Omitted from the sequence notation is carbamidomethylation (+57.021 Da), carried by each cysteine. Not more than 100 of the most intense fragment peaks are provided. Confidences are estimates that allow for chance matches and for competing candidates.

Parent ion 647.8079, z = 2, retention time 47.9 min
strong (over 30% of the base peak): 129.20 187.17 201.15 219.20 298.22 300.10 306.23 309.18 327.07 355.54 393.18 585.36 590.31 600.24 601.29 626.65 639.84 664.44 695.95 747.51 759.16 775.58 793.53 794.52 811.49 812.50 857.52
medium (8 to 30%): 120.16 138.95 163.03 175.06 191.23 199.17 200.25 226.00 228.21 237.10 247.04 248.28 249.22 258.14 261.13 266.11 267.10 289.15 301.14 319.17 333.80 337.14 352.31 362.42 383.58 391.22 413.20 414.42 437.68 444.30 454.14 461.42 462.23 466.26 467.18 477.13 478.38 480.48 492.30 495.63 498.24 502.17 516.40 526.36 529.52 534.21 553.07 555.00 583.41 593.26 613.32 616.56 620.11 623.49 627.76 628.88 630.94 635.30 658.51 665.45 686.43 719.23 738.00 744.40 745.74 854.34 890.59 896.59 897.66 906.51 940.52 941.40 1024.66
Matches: {"EGPAEFATVAM(+15.99)R": "99%"}
Modifications: oxidation on M11 | Chemical formula: C55H87N15O19S | Precursor error: -0.8 ppm | Explained intensity: 18% | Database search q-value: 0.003 | Measured neutral mass: 1293.601 Da | Stretches of unproven order: P3-A4, A10-M11
Fragment annotation: 120.16 [imm. F], 175.06 [y1], 187.17 [b2], 266.11 [b3-H2O], 337.14 [b4-H2O], 393.18 [y3], 466.26 [b5-H2O], 492.30 [y4], 555.00 [y10++], 583.41 [y11++], 593.26 [y5], 613.32 [b6-H2O], 664.44 [y6], 665.45 [y6 13C], 811.49 [y7], 812.50 [y7 13C], 940.52 [y8]

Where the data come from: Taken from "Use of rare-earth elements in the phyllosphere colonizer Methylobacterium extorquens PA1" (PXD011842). The sample comes from Methylorubrum extorquens PA1. Conditions of this sample: strain: PA1; material: bacterial cells. Proteins were proteolysed with trypsin. Acquired on Orbitrap Fusion with HCD. Fragments were measured at unit resolution, so match them within 0.5 m/z.